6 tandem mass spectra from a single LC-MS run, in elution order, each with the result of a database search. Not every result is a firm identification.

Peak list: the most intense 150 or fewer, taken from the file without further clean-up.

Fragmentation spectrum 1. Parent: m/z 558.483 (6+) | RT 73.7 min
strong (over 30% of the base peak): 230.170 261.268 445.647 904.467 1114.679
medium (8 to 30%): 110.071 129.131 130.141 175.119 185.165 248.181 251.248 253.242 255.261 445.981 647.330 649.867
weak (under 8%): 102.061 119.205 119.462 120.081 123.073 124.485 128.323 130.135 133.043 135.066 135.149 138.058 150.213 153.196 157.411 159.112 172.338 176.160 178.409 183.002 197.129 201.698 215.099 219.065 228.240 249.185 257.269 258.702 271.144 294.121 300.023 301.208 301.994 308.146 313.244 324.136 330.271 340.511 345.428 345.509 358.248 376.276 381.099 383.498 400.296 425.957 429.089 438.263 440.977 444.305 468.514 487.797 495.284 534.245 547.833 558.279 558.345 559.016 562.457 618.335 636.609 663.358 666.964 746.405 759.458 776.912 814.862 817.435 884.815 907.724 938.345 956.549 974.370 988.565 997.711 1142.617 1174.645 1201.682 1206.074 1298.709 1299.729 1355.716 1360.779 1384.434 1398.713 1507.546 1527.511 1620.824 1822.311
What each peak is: 175.119 is y(1), 988.565 is y(6), 1201.682 is y(8), 649.867 is y(9)^2, 301.208 is b(1), 358.248 is b(3)^2, 438.263 is b(4)^2, 487.797 is b(5)^2, 776.912 is b(10)^2, 110.071 is Imm-H, 120.081 is Imm-F, 133.043 is Imm-C(cam), 230.170 is cleaved tag, 129.131 is reporter, 130.135 is reporter, 130.141 is reporter
Suggested sequence: (+229.16)-AGK(+229.16)C(+57.02)VFSTQDHK(+229.16)PVNPTEK(+229.16)ER isolated at M+1
Posterior probability: 90%
Alternative assignments: nothing close
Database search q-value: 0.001 | Organism: Mytilus galloprovincialis

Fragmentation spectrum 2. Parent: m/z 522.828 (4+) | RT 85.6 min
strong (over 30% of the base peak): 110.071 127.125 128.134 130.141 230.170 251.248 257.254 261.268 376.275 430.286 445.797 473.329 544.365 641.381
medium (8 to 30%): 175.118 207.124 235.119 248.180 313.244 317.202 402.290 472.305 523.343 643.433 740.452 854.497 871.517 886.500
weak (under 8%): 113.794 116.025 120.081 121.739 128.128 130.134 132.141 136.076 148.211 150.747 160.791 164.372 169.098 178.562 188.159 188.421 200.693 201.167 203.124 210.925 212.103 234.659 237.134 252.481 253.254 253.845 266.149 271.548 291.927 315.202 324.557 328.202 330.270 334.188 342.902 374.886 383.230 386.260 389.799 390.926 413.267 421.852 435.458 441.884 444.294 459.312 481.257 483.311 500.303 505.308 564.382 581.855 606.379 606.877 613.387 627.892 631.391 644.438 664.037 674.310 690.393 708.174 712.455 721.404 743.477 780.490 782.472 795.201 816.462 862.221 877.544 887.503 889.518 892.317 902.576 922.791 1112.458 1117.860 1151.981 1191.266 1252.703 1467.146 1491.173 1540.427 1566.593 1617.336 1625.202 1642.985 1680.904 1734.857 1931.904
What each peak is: 376.275 is y(1), 473.329 is y(2), 544.365 is y(3), 643.433 is y(4), 780.490 is y(5), 877.544 is y(6), 483.311 is y(9)^3, 317.202 is b(1), 430.286 is b(2), 641.381 is b(4), 740.452 is b(5), 854.497 is b(6), 606.379 is b(7)^2, 402.290 is a(2), 613.387 is a(4), 712.455 is a(5), 334.188 is int PHV, 782.472 is int PNVNK(+229.16), 110.071 is Imm-H, 230.170 is cleaved tag, 127.125 is reporter, 128.128 is reporter, 128.134 is reporter, 130.134 is reporter, 130.141 is reporter, 644.438 is y(4) 13C
Suggested sequence: (+229.16)-SLPNVNK(+229.16)PHVAPK(+229.16)
Posterior probability: 99%
Alternative assignments: nothing close
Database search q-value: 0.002

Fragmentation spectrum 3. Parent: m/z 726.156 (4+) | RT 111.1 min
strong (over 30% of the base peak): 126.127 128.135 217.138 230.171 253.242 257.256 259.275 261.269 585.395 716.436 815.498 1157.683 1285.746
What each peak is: 1157.683 is y(8), 1285.746 is y(9), 585.395 is b(4), 716.436 is b(5), 815.498 is b(6), 230.171 is cleaved tag, 126.127 is reporter, 128.135 is reporter
Suggested sequence: AGVK(+229.16)MVMIQDSNIQTANEK(+229.16)PLR
Posterior probability: 60%
Alternative assignments: nothing close

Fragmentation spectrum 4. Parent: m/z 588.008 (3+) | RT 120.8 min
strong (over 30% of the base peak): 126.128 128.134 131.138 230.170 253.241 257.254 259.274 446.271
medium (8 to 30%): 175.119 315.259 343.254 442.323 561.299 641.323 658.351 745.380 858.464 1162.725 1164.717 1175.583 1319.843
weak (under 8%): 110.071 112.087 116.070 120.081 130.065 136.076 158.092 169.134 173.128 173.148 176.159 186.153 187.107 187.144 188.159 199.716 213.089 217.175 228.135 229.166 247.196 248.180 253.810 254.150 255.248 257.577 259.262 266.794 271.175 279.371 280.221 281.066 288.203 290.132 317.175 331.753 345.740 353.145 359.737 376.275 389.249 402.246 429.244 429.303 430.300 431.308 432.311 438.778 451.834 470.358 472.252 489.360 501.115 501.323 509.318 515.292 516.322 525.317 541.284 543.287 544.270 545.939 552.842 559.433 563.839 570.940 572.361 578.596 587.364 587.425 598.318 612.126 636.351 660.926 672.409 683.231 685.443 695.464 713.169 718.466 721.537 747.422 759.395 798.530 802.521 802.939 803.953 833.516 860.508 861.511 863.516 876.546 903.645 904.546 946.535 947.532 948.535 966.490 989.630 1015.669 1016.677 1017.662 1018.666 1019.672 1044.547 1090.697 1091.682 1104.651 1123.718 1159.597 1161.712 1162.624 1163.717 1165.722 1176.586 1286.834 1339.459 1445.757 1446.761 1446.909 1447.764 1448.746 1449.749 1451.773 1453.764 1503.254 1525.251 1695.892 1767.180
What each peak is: 175.119 is y(1), 288.203 is y(2), 389.249 is y(3), 446.271 is y(4), 561.299 is y(5), 658.351 is y(6), 745.380 is y(7), 858.464 is y(8), 1044.547 is y(9), 1175.583 is y(10), 718.466 is b(2), 359.737 is b(2)^2, 904.546 is b(3), 509.318 is b(4)^2, 1104.651 is b(5), 158.092 is y(1)-17, 271.175 is y(2)-17, 429.244 is y(4)-17, 543.287 is y(5)-18, 544.270 is y(5)-17, 641.323 is y(6)-17, 559.433 is a(1), 876.546 is a(3), 112.087 is Imm-R-17, 230.170 is cleaved tag, 126.128 is reporter, 128.134 is reporter, 131.138 is reporter, 1176.586 is y(10) 13C
Suggested sequence: (+229.16)-K(+229.16)MWLSPN(+0.98)GTIR
Posterior probability: 99%
Alternative assignments: nothing close
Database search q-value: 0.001

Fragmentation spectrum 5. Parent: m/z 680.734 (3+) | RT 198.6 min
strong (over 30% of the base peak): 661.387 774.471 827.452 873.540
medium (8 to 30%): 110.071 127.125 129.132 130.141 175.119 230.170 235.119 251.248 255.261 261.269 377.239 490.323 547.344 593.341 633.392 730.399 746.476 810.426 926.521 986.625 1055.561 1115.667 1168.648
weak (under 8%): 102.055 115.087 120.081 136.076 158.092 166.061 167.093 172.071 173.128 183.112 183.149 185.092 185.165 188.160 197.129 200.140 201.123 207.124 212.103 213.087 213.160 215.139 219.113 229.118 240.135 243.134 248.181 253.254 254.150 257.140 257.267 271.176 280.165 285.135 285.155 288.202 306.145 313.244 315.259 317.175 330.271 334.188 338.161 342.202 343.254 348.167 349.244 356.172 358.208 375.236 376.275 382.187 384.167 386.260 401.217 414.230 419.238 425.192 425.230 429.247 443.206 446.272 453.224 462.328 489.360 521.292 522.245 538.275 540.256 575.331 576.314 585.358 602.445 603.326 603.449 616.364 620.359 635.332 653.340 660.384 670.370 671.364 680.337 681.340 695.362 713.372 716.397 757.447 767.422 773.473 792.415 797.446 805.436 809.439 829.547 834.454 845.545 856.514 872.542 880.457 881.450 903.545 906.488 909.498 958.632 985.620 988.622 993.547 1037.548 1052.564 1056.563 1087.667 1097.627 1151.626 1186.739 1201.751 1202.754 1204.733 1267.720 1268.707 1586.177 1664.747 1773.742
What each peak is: 175.119 is y(1), 419.238 is y(3), 873.540 is y(5), 986.625 is y(6), 1204.733 is y(8), 660.384 is y(9)^2, 377.239 is b(1), 521.292 is b(3), 620.359 is b(4), 834.454 is b(6), 1052.564 is b(8), 158.092 is y(1)-17, 856.514 is y(5)-17, 349.244 is a(1), 120.081 is Imm-F, 230.170 is cleaved tag, 127.125 is reporter, 129.132 is reporter, 130.141 is reporter
Suggested sequence: (+229.16)-FGSVVDAFIPK(+229.16)PFR isolated at M+2
Posterior probability: 70%
Alternative assignments: nothing close

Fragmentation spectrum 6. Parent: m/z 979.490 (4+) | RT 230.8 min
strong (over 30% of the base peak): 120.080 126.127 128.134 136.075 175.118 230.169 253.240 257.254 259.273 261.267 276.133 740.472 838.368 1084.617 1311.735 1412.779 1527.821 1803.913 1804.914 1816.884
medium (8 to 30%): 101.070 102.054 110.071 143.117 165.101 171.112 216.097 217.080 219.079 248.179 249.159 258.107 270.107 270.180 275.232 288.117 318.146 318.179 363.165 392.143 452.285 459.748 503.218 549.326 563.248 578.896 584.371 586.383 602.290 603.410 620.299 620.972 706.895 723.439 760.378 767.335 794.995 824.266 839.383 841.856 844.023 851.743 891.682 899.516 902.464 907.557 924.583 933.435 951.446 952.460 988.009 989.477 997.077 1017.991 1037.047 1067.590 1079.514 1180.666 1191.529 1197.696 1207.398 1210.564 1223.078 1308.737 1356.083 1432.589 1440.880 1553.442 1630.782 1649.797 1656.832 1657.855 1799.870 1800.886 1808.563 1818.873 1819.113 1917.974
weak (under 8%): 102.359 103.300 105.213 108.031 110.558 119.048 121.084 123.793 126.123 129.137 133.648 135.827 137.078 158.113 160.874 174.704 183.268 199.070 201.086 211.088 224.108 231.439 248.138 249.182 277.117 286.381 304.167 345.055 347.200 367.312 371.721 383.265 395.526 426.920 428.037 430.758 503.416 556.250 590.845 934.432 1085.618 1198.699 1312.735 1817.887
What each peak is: 175.118 is y(1), 603.410 is y(3), 740.472 is y(4), 924.583 is y(6), 1084.617 is y(7), 1197.696 is y(8), 1311.735 is y(9), 1412.779 is y(10), 706.895 is y(10)^2, 1527.821 is y(11), 1656.832 is y(12), 1803.913 is y(13), 902.464 is y(13)^2, 1037.047 is y(16)^2, 276.133 is b(2), 363.165 is b(3), 620.299 is b(6), 767.335 is b(7), 838.368 is b(8), 951.446 is b(9), 1079.514 is b(10), 586.383 is y(3)-17, 723.439 is y(4)-17, 907.557 is y(6)-17, 1067.590 is y(7)-17, 1180.666 is y(8)-17, 590.845 is y(8)-17^2, 503.218 is b(5)-18, 602.290 is b(6)-18, 933.435 is b(9)-18, 1191.529 is b(11)-17, 248.138 is a(2), 143.117 is int AV-28, 171.112 is int AV, 199.070 is int SE-18, 201.086 is int EA, 216.097 is int QS, 217.080 is int SE, 219.079 is int M(+15.99)A, 258.107 is int QE, 270.107 is int EAS-18, 270.180 is int LVG, 277.117 is int FE, 288.117 is int EAS, 318.146 is int AVM(+15.99), 318.179 is int GLF, 383.265 is int LVGL, 392.143 is int FED, 101.070 is Imm-Q, 102.054 is Imm-E, 110.071 is Imm-H, 120.080 is Imm-F, 136.075 is Imm-Y, 230.169 is cleaved tag, 126.123 is reporter, 126.127 is reporter, 128.134 is reporter, 129.137 is reporter, 121.084 is Imm-F 13C, 137.078 is Imm-Y 13C, 934.432 is b(9)-18 13C, 1085.618 is y(7) 13C, 1198.699 is y(8) 13C, 1312.735 is y(9) 13C, 1804.914 is y(13) 13C
Suggested sequence: FQSSAVM(+15.99)ALQEASEAYLVGLFEDTNLC(+57.02)AIHAK(+229.16)R
Posterior probability: 90%
Alternative assignments: nothing close
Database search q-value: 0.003

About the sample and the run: The sample was obtained from Mytilus galloprovincialis. Mediterranean mussels were exposed for 7 and 28 days to seawater (control), an acetone solvent control, or 10 µg/L of the flame retardant TDCPP, and their gill proteomes were compared. Gill protein pools from the six treatments were labelled with TMT 6-plex, with one pool per treatment in each of three multiplexed experiments. Each experiment was split into eight high-pH reversed-phase fractions. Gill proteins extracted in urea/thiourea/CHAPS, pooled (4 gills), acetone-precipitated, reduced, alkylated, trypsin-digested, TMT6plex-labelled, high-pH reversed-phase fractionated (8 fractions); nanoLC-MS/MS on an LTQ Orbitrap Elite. The sample: run type: fraction series; material: gills; mixed conditions: control, solvent control (acetone) and TDCPP 10 µg/L at 7 and 28 days; extract: high pH reversed-phase peptide fraction; fraction: fraction 8. Proteins were proteolysed with trypsin. The mass spectrometer used for acquisition was LTQ Orbitrap Elite.